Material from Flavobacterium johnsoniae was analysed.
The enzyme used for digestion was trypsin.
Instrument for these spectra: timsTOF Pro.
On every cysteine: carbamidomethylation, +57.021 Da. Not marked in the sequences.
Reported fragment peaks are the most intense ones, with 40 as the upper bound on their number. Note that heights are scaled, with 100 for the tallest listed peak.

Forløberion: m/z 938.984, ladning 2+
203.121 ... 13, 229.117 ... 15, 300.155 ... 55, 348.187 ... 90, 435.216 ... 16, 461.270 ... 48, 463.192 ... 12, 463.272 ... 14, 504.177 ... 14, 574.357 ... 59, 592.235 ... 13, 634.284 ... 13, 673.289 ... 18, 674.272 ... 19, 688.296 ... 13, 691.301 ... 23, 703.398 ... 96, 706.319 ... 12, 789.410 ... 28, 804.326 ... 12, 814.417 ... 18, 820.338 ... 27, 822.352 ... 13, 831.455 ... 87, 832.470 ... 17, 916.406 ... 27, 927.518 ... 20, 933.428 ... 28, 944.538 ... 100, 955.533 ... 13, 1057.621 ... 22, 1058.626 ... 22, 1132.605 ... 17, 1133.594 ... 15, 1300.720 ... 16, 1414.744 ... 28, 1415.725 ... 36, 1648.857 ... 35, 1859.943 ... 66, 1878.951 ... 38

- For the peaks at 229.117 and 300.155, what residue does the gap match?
  With a residue mass of 71.037, alanine (A) matches the gap of 71.038.

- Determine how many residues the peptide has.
  Peptide length = 16 residues.

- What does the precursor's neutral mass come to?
  Neutral mass = 2 × (m/z − 1.00728) = 1875.953 Da.

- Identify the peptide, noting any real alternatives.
  1. DIAYNNEILQELLNSK: 99%

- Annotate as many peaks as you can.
  229.117 → b2+
300.155 → b3+
348.187 → y3+
461.270 → y4+
463.192 → internal AYNN
574.357 → y5+
673.289 → b6-H2O+
674.272 → b6-NH3+
691.301 → b6+
703.398 → y6+
789.410 → y13++
820.338 → b7+
831.455 → y7+
916.406 → b8-NH3+
927.518 → y8-NH3+
933.428 → b8+
944.538 → y8+
1057.621 → y9+
1058.626 → y9+ iso1
1414.744 → y12+
1648.857 → y14+